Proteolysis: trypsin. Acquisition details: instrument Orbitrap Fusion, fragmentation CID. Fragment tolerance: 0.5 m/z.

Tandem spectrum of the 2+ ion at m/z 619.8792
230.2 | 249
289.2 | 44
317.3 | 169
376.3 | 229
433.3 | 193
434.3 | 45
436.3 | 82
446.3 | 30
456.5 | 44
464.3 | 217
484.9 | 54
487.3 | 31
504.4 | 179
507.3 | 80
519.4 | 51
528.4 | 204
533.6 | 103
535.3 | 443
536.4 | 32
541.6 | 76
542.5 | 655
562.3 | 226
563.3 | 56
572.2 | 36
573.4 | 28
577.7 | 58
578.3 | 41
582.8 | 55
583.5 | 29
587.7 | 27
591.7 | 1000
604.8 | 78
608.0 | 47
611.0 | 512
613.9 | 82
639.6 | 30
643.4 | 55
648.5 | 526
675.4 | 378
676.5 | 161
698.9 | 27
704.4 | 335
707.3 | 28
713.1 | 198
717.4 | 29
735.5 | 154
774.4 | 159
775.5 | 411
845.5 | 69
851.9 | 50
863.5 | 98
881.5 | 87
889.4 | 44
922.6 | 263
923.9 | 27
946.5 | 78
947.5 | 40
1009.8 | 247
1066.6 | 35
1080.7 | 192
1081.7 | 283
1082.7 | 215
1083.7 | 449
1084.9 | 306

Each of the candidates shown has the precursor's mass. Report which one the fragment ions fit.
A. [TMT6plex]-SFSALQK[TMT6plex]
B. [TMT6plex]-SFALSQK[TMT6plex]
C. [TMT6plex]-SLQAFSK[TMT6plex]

The answer is [TMT6plex]-SFALSQK[TMT6plex], option B.

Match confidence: 99%
Annotated peaks: 289.2 -> a(1) | 317.3 -> b(1) | 376.3 -> y(1) | 436.3 -> a(2) | 446.3 -> b(2)-H2O | 464.3 -> b(2) | 487.3 -> y(2)-NH3 | 504.4 -> y(2) | 507.3 -> a(3) | 535.3 -> b(3) | 536.4 -> b(3) isotope | 611.0 -> precursor-H2O++ | 648.5 -> b(4) | 704.4 -> y(4) | 717.4 -> b(5)-H2O | 735.5 -> b(5) | 775.5 -> y(5) | 845.5 -> b(6)-H2O | 863.5 -> b(6) | 922.6 -> y(6)